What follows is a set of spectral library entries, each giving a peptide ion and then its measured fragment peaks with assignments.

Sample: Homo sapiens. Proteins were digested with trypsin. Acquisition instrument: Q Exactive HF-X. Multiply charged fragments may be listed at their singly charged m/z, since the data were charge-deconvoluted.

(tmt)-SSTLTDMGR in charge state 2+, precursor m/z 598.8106
<peaks>
104.053 = 669 "imm(M)";
110.071 = 1566;
112.050 = 797;
112.087 = 630 "imm(R-NH3)";
136.062 = 638;
152.057 = 927;
158.092 = 1434 "y1-NH3";
173.150 = 491;
175.119 = 3150 "y1";
188.160 = 539;
213.261 = 1188;
215.114 = 1157 "y2-NH3";
230.170 = 7486 "tag ion";
232.140 = 543 "y2";
248.180 = 571;
289.207 = 557 "a1";
301.207 = 602;
317.202 = 1014 "b1";
346.154 = 759 "y3-NH3";
363.181 = 8583 "y3";
376.275 = 1874;
404.234 = 553 "b2";
414.293 = 493;
505.228 = 940;
505.282 = 1722 "b3";
576.798 = 494;
604.388 = 496;
618.364 = 1039 "b4";
719.413 = 526 "b5";
834.441 = 5362 "b6";
880.419 = 559 "y8";
967.451 = 604;
1038.590 = 1264;
1040.484 = 1900;
1040.563 = 730;
1041.499 = 3037;
1041.580 = 1155;
1196.614 = 9999 "parent";
1196.684 = 3124;
1280.611 = 486
</peaks>
How sure: secure

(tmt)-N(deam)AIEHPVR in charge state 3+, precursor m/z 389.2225
<peaks>
102.055 = 2218 "imm(E)";
110.071 = 6450 "imm(H)";
116.016 = 901;
136.076 = 8671;
158.092 = 814 "y1-NH3";
167.081 = 727;
169.133 = 521;
175.119 = 5327 "y1";
185.038 = 654;
195.076 = 5478;
213.087 = 2492;
213.135 = 528;
230.170 = 1072 "tag ion";
238.119 = 1490;
248.181 = 453;
251.085 = 959;
251.152 = 921;
271.176 = 514;
279.080 = 9999;
281.075 = 451;
284.124 = 843;
288.203 = 2905;
296.136 = 655;
345.197 = 2037 "b1";
354.214 = 594 "y3-NH3";
371.240 = 3457 "y3";
416.235 = 2390 "b2";
425.262 = 2517;
501.323 = 505 "a3";
508.298 = 626 "y4";
512.294 = 2368 "b3-NH3";
529.319 = 1280 "b3";
583.331 = 4150 "parent++";
593.315 = 2324;
630.366 = 593 "a4";
649.341 = 915;
658.361 = 1299 "b4";
759.382 = 605;
777.401 = 503;
795.412 = 550 "b5"
</peaks>
How sure: secure

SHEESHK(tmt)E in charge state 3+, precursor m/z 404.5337
<peaks>
102.055 = 412 "imm(E)";
110.072 = 9999 "imm(H)";
122.072 = 377;
152.082 = 726;
166.062 = 740;
167.093 = 918;
171.138 = 1908;
175.119 = 568;
179.093 = 995;
195.088 = 501;
197.104 = 1958 "a2";
207.088 = 444 "b2-H2O";
208.072 = 1280;
214.789 = 1450;
214.798 = 435;
225.099 = 4318 "b2";
230.170 = 4848 "tag ion";
230.178 = 386;
231.098 = 474;
267.110 = 559 "internal-HE";
307.010 = 1150;
310.625 = 422;
321.693 = 1416 "y3++";
331.137 = 417;
332.510 = 387;
354.142 = 1307 "b3";
365.210 = 1130 "y4++";
411.720 = 405;
429.732 = 465 "y5++";
437.179 = 386;
465.175 = 644 "b4-H2O";
483.184 = 948 "b4";
505.321 = 4775 "y2";
552.205 = 352 "b5-H2O";
592.248 = 1385;
679.280 = 1302;
840.444 = 1207 "y5-H2O";
969.488 = 1616 "y6-H2O";
987.496 = 1136 "y6";
1124.556 = 1830 "y7"
</peaks>
How sure: secure